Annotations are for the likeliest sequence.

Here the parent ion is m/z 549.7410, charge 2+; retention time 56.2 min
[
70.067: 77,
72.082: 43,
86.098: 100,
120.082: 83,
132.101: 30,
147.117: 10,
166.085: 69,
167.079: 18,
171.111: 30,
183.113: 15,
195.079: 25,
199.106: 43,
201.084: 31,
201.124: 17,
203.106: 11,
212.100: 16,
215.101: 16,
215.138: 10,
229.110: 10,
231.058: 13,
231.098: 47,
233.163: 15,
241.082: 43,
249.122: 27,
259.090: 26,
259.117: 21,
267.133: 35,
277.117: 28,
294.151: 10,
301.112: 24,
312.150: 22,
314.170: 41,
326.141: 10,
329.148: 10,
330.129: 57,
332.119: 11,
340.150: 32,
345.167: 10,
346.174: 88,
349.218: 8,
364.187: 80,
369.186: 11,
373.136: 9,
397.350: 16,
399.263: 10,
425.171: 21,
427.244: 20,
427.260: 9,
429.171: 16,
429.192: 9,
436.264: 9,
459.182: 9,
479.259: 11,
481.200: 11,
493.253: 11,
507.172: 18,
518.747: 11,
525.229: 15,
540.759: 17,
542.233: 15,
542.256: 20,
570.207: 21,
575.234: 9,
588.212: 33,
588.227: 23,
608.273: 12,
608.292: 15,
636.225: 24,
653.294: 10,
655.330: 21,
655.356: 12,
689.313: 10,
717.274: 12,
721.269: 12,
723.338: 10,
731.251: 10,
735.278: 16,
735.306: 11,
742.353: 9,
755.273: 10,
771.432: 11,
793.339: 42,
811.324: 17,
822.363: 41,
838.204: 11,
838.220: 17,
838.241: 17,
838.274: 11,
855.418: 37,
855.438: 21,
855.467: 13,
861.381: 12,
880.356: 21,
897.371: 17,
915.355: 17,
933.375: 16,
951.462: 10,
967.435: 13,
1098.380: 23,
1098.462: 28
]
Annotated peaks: 166.09 is y1, 267.13 is y2, 364.19 is y3, 259.09 is b2, 588.21 is b5, 735.28 is b6, 933.38 is b8, 249.12 is y2-H2O, 346.17 is y3-H2O, 608.27 is y5-H2O, 822.36 is y7-H2O, 241.08 is b2-H2O, 340.15 is b3-H2O, 570.21 is b5-H2O, 717.27 is b6-H2O, 915.36 is b8-H2O, 231.10 is a2, 1098.46 is parent, 330.13 is VDD internal, 70.07 is immonium P, 72.08 is immonium V, 120.08 is immonium F
Sequence: EEVDDFPTF (confidence 99%)
Elemental formula: C50H67N9O19; Theoretical neutral mass: 1097.4553 Da; Error: +11.0 ppm; Backbone bonds with an ion: 5 of 8; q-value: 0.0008; Protein match: DnaJ homolog subfamily C member 21 (DNAJC21, Q5F1R6); Organism: Homo sapiens; Observed mass: 1097.467 Da

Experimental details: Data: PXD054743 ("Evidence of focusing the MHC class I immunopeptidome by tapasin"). organism=Homo sapiens. Experimental condition: strain: LCL 721.220; material: B-lymphoblast cell line; genotype: HLA-B*44:05 with tapasin; extract: MHC class I immunoaffinity purified peptides, acid eluted; fraction: 4. A protease was not used on the sample before the peptides were measured. For these measurements the instrument was TripleTOF 5600.